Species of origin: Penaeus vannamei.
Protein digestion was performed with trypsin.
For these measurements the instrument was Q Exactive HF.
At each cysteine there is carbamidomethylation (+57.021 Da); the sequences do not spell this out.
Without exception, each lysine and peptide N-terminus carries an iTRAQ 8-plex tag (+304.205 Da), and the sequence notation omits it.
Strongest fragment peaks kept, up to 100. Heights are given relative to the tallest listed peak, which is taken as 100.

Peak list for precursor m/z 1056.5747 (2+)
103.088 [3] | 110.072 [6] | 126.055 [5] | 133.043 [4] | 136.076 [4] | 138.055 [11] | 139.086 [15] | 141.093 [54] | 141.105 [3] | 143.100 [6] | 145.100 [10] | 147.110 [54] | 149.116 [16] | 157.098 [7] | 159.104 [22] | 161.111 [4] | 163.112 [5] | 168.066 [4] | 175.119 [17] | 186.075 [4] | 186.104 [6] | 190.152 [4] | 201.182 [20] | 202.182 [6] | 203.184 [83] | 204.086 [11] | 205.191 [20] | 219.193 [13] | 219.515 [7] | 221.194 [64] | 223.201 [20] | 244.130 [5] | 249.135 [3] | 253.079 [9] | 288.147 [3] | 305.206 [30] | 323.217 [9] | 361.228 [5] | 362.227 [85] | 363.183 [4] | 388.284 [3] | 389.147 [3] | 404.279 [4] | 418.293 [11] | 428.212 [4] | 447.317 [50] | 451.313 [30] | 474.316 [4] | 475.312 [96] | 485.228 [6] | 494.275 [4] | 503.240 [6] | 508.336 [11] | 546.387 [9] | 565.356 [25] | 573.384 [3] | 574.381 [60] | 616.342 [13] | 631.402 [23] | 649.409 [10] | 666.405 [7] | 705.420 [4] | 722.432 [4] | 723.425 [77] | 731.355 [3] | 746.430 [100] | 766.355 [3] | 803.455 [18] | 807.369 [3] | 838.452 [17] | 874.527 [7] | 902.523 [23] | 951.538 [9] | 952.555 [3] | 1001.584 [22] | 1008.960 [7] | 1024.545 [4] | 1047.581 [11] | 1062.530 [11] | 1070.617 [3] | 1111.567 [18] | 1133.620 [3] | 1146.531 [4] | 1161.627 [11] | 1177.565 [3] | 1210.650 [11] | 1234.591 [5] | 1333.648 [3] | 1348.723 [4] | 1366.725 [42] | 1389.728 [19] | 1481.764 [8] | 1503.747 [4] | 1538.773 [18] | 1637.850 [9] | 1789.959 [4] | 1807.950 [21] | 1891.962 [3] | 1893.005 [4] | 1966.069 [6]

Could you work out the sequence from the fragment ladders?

From precursor m/z 1056.5747 and charge 2+, the neutral mass comes to 2111.135 Da.

y-ion ladder, read starting at the C-terminus, from H2O plus a proton (19.018):
y1 451.313: +432.295 = K(+304.21)
y2 508.336: +57.023 = G
y3 565.356: +57.020 = G
y4 666.405: +101.049 = T
y5 723.425: +57.020 = G
y6 838.452: +115.027 = D
y7 951.538: +113.086 = L/I
y8 1111.567: +160.029 = C(+57.02)
y9 1210.650: +99.083 = V
y11 1366.725: +156.075 = a gap that fits G + V (order open)
y12 1481.764: +115.039 = D
y13 1538.773: +57.009 = G
y14 1637.850: +99.077 = V
Remainder from the last y ion to MH+: 474.29 = a gap that fits A + V, or G + L/I, after taking off the terminal +304.21 (order open)

Starting from a proton (1.007), the b series reads from the N-terminus:
b1 362.227: +361.220 = G with the terminal +304.21
b2 475.312: +113.085 = L/I
b3 574.381: +99.069 = V
b4 631.402: +57.021 = G
b5 746.430: +115.028 = D
b6 803.455: +57.025 = G
b7 902.523: +99.068 = V
b8 1001.584: +99.061 = V
b9 1161.627: +160.043 = C(+57.02)
b11 1389.728: +228.101 = a gap that fits D + L/I, or E + V, or M + P, or N + N (order open)

The assignment is GIVGDGVVCIDGTGGK, and calculation gives its mass as 2111.151 Da. Telling L from I takes more than these masses.

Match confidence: firm
Fragment annotation: y1 (451.313), y2 (508.336), y3 (565.356), y4 (666.405), y5 (723.425), y6 (838.452), y7 (951.538), y8 (1111.567), y9 (1210.650), y11 (1366.725), y12 (1481.764), y13 (1538.773), y14 (1637.850), b1 (362.227), b2 (475.312), b3 (574.381), b4 (631.402), b5 (746.430), b6 (803.455), b7 (902.523), b8 (1001.584), b9 (1161.627), b11 (1389.728), y5-H2O (705.420), y11-H2O (1348.723), a2 (447.317), a3 (546.387), a7 (874.527), a9 (1133.620), prec-H2O^2 (1047.581), internal-VG (157.098), internal-CID (389.147), immonium C(cam) (133.043)